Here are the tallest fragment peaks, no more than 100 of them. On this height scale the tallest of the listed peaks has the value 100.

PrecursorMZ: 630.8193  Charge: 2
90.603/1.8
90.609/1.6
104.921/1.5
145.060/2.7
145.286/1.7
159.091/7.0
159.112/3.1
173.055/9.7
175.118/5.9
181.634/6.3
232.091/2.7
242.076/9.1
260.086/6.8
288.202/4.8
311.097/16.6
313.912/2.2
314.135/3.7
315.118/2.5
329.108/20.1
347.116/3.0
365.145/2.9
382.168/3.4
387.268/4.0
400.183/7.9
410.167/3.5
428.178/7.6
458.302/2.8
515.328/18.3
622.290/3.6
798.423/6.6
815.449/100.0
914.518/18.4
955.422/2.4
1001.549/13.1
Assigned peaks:
mz,ion
175.12,y1
288.20,y2
387.27,y3
458.30,y4
515.33,y5
815.45,y7
914.52,y8
1001.55,y9
173.06,b2
260.09,b3
347.12,b4
798.42,y7-NH3
242.08,b3-H2O
329.11,b4-H2O
428.18,b5-H2O
955.42,b10-H2O
145.06,a2
232.09,a3
159.09,imm W
Peptide call: DGSSVWNGAVLR (prob. 99%)
Matched intensity: 80%
Bonds covered: 9 of 11
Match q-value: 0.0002

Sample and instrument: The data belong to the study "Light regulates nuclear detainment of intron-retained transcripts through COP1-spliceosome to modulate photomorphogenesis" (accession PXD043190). Taxon: Arabidopsis thaliana. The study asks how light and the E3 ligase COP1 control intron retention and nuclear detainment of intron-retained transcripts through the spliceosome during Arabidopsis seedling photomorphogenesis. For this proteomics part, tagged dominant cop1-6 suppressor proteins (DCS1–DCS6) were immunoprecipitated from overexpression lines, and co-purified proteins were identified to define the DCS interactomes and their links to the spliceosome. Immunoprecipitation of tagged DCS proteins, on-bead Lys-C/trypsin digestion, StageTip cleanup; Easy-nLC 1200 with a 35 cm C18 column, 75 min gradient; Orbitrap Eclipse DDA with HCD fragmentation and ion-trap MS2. The sample: genotype: DCS2 overexpression (YFP tag); treatment: immunoprecipitation bait DCS2 (YFP tag). Peptides were generated by digestion with trypsin. Note that fragmentation was by HCD.